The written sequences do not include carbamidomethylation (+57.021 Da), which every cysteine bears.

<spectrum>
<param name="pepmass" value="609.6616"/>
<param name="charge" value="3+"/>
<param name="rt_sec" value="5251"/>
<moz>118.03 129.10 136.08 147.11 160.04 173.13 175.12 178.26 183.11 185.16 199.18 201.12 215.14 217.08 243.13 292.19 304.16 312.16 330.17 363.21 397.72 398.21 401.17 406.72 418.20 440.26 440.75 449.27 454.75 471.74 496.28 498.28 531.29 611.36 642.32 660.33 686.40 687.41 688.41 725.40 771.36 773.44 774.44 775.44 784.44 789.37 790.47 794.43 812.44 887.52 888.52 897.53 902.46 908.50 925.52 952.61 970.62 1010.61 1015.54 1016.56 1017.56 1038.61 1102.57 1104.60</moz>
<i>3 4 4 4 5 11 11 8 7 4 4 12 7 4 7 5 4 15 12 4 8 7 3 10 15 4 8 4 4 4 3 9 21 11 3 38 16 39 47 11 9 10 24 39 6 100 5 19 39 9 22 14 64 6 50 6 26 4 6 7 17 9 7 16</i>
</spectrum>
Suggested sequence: LRNNLNSLIEEINER
Probability: 0.99
Chemical formula: C76H131N25O27
Calculated monoisotopic mass: 1825.9646 Da
Species: Saccharomyces cerevisiae
Observed mass: 1825.963 Da
Annotation: 173.13 [internal SL-28], 175.12 [y1], 183.11 [internal SL-18], 201.12 [internal SL], 215.14 [internal IE-28], 243.13 [internal IE], 304.16 [y2], 363.21 [b6^2+], 397.72 [b7-18^2+], 398.21 [b7-17^2+], 401.17 [y3-17], 406.72 [b7^2+], 418.20 [y3], 454.75 [b8-17^2+], 498.28 [b4], 531.29 [y4], 611.36 [b5], 642.32 [y5-18], 660.33 [y5], 725.40 [b6], 771.36 [y6-18], 784.44 [a7], 789.37 [y6], 794.43 [b7-18], 812.44 [b7], 897.53 [a8], 902.46 [y7], 908.50 [b8-17], 925.52 [b8], 1010.61 [a9], 1015.54 [y8], 1038.61 [b9], 1102.57 [y9]

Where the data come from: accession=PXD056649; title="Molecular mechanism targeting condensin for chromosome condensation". Sample species: Saccharomyces cerevisiae. Sample details: material: recombinant full-length Sgo1 with condensin holo-complex; treatment: BS3 crosslinking; extract: gel band, GluC then trypsin digest. Protein digestion was performed with trypsin. For these measurements the instrument was Orbitrap Fusion Lumos.